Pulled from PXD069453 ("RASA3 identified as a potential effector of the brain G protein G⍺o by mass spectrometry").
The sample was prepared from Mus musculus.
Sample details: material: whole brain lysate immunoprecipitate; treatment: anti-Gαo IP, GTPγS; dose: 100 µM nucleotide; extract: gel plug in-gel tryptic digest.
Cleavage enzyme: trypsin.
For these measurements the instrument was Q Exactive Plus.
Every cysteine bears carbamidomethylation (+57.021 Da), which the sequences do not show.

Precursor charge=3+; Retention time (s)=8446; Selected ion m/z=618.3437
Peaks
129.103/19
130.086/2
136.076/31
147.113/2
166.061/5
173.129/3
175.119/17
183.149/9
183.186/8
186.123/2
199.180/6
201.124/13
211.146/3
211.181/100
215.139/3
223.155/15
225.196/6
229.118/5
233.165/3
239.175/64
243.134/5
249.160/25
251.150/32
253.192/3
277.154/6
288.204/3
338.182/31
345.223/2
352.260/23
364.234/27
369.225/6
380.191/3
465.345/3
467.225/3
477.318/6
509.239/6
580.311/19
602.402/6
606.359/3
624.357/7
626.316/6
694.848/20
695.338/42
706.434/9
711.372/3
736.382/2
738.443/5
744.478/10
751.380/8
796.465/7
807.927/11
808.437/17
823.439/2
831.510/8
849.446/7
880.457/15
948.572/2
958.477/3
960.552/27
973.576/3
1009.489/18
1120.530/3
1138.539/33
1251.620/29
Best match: (+26.02)-VLLLHLEEGKDLEYR
Assignment confidence: 85%
Lower-ranked matches: something unlisted [15%]
Error: -0.1 ppm
Explained intensity: 73%
Backbone bonds with an ion: 13 of 14
Observed mass: 1852.009 Da
Residues the ladder does not order: V1-L2
Interpreted peaks:
136.08  immonium Y
175.12  y1
186.12  GK internal
201.12  DL-CO internal
211.18  a2
215.14  LE-CO internal
223.16  LH-CO internal
229.12  DL internal
239.18  b2
243.13  LE internal
251.15  LH internal
338.18  y2
352.26  b3
364.23  LLH internal
380.19  HLE internal
465.35  b4
467.23  y3
477.32  LLLH internal
509.24  HLEE internal
580.31  y4
602.40  b5
626.32  y10(2+)
694.85  y11(2+)
695.34  y5
751.38  y12(2+)
807.93  y13(2+)
823.44  y6
880.46  y7
973.58  b8
1009.49  y8
1120.53  y9-H2O
1138.54  y9
1251.62  y10